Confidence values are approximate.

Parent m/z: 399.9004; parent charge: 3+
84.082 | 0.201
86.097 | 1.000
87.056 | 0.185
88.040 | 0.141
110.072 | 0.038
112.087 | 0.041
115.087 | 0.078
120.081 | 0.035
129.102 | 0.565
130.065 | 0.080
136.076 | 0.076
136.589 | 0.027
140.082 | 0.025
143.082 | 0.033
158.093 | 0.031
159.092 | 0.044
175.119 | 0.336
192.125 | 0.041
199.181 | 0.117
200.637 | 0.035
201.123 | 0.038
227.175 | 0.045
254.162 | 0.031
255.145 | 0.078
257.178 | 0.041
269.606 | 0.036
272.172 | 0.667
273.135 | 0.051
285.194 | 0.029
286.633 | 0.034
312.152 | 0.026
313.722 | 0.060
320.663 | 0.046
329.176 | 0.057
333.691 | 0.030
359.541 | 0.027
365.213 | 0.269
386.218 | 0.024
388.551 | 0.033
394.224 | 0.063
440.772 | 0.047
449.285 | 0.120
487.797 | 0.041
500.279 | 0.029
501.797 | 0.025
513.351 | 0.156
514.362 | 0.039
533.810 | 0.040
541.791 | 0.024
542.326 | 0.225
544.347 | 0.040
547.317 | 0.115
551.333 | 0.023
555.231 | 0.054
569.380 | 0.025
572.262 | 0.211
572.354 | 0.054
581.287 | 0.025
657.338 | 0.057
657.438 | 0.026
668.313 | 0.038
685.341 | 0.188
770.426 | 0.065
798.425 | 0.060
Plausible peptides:
  NWRDLIKPR [firm, 99%]
PTMs: none; Error: +1.3 ppm; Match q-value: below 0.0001; Measured neutral mass: 1196.679 Da; Residues whose order the peaks leave open: R3-D4
Interpreted peaks:
* 84.082 = immonium K-NH3
* 86.097 = immonium L/I
* 87.056 = a1
* 88.040 = immonium D
* 112.087 = immonium R-NH3
* 136.589 = y2 2+
* 158.093 = y1-NH3
* 159.092 = immonium W
* 175.119 = y1
* 192.125 = y3-NH3 2+
* 199.181 = int(LI-CO)
* 200.637 = y3 2+
* 227.175 = int(LI)
* 254.162 = y2-H2O
* 255.145 = y2-NH3
* 257.178 = y4 2+
* 272.172 = y2
* 273.135 = a2
* 286.633 = b4 2+
* 313.722 = y5 2+
* 394.224 = prec-NH3 3+
* 440.772 = y7-NH3 2+
* 449.285 = y7 2+
* 513.351 = y4
* 533.810 = y8-NH3 2+
* 542.326 = y8 2+
* 555.231 = b4-NH3
* 572.262 = b4
* 668.313 = b5-NH3
* 685.341 = b5
* 770.426 = a6
* 798.425 = b6

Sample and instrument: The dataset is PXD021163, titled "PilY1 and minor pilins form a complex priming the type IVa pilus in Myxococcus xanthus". In terms of species, the sample is from Myxococcus xanthus DK 1622. Sample details: strain: DK1622 derivative. For digestion, trypsin was used. The mass spectrometer was Q Exactive.